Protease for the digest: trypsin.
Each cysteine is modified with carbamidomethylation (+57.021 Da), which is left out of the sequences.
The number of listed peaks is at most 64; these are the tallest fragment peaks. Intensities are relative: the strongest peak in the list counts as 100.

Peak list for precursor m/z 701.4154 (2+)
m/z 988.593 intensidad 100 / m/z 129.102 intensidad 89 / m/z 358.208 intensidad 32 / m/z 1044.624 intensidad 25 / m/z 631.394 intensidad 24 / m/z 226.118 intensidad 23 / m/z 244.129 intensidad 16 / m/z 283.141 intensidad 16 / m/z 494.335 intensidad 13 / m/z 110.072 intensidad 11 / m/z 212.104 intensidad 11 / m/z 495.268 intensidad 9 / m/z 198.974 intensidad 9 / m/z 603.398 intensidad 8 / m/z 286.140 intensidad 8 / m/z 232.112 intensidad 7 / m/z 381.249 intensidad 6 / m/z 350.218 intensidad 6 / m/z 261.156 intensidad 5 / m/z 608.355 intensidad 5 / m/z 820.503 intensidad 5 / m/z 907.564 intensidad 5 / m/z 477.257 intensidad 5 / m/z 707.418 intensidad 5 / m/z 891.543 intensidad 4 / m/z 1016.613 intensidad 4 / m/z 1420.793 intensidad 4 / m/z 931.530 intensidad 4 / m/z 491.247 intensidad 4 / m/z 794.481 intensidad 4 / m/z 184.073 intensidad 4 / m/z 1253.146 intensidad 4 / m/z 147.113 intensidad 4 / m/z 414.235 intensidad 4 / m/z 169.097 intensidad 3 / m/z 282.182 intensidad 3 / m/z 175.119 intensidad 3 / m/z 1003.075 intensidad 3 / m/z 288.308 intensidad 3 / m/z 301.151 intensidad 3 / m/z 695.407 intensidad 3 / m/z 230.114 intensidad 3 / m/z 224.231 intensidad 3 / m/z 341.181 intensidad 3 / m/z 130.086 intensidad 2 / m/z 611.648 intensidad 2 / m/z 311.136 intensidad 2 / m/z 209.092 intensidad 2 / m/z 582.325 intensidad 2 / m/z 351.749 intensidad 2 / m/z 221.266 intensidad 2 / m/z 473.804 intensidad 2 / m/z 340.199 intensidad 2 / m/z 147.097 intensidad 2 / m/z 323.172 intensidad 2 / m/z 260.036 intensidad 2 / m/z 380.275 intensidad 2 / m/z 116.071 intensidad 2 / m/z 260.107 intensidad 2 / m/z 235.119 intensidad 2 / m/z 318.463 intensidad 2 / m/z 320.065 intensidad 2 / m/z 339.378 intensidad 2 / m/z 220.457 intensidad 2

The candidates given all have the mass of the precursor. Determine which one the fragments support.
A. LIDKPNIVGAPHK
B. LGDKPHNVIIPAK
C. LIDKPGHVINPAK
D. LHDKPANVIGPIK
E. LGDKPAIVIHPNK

E

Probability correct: 99%
Annotated peaks:
  110.072 imm. H
  129.102 y1-H2O
  130.086 y1-NH3
  147.113 y1
  169.097 internal-PA
  212.104 internal-PN
  235.119 internal-HP
  244.129 y2-NH3
  261.156 y2
  282.182 internal-PAI
  286.140 b3
  301.151 internal-GDK
  340.199 y3-H2O
  341.181 y3-NH3
  350.218 internal-VIH
  358.208 y3
  381.249 internal-PAIV
  414.235 b4
  477.257 y4-H2O
  494.335 internal-PAIVI
  495.268 y4
  582.325 b6
  608.355 y5
  631.394 internal-PAIVIH
  695.407 b7
  707.418 y6
  794.481 b8
  820.503 y7
  891.543 y8
  907.564 b9
  988.593 y9
  1044.624 b10